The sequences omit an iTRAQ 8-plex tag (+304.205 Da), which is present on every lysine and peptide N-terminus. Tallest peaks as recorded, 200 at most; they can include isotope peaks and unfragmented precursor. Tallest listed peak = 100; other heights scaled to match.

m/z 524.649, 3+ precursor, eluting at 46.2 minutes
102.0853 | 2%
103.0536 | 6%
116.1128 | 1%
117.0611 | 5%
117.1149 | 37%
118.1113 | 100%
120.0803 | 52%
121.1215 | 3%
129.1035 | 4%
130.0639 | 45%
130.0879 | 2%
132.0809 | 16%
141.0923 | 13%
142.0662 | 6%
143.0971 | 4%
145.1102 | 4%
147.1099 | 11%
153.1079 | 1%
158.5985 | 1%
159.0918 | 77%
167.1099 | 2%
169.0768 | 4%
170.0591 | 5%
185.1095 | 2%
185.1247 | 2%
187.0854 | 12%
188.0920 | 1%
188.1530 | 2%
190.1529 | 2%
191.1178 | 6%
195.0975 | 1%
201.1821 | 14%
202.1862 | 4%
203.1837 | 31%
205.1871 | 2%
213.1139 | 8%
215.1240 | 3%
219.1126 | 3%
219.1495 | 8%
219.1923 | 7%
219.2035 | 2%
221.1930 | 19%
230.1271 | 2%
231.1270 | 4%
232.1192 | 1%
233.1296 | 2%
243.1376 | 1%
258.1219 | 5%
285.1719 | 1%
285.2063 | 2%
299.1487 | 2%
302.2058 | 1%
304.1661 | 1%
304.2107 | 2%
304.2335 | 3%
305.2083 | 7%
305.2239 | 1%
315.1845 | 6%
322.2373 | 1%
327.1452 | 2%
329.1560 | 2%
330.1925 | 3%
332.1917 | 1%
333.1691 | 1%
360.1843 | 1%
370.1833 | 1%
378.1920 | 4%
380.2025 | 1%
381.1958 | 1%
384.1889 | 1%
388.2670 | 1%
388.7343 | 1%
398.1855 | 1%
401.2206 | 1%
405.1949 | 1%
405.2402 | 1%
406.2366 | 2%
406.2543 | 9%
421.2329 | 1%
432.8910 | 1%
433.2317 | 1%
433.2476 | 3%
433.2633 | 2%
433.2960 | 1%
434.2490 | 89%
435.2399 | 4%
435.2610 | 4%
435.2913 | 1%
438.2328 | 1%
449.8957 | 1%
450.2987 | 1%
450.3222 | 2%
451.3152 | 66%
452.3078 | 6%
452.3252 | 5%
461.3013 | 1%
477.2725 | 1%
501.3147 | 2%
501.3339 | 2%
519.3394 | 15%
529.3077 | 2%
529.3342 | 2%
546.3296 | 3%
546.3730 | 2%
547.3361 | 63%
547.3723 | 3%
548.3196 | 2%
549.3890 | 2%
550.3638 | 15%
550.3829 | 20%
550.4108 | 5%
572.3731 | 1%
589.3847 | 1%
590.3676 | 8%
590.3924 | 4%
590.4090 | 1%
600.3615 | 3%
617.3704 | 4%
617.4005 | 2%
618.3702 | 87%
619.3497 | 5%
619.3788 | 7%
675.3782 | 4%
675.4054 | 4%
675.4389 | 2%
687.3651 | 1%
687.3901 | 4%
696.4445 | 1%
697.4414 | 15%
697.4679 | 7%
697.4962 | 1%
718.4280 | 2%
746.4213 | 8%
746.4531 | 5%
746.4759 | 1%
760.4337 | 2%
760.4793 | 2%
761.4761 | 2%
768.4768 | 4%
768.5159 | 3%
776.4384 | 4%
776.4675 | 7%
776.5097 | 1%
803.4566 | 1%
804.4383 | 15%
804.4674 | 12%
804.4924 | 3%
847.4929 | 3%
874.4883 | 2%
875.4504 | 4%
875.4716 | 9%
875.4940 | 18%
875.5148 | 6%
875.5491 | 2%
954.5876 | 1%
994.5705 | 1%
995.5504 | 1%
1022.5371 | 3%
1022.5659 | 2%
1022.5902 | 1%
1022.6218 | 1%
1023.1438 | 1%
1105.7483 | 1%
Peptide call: ELAWAFVK
ID confidence: 99%
Lower-ranked matches: n/a
Modified residues: only the fixed ones; Monoisotopic mass: 1570.9333 Da; Backbone bonds with an ion: 7 of 7; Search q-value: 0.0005; Protein: Transcriptional antiterminator (TEU_03510, A0A097QSR1); Protein positions: 346-353; Species: Thermococcus eurythermalis; Order not shown by the fragments: none
Interpreted peaks: y1 = 451.3152 | y2 = 550.3829 | y3 = 697.4679 | y4 = 768.4768 | y5 = 954.5876 | b1 = 434.2490 | b2 = 547.3361 | b3 = 618.3702 | b4 = 804.4674 | b5 = 875.4940 | b6 = 1022.5659 | b2-18 = 529.3342 | b3-18 = 600.3615 | a1 = 406.2543 | a2 = 519.3394 | a3 = 590.3924 | a5 = 847.4929 | a6 = 994.5705 | internal LA = 185.1247 | internal AF-28 = 191.1178 | internal AF = 219.1126 | internal AW-28 = 230.1271 | internal AW = 258.1219 | internal AWA = 329.1560 | internal WAF = 405.1949 | immonium W = 159.0918 | cleaved tag = 305.2083 | reporter = 116.1128 | reporter = 117.1149 | reporter = 118.1113 | reporter = 121.1215 | y1 13C = 452.3252 | b3 13C = 619.3788

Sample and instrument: Source species: Thermococcus eurythermalis. Protein cleavage by trypsin. Data were collected on TripleTOF 5600.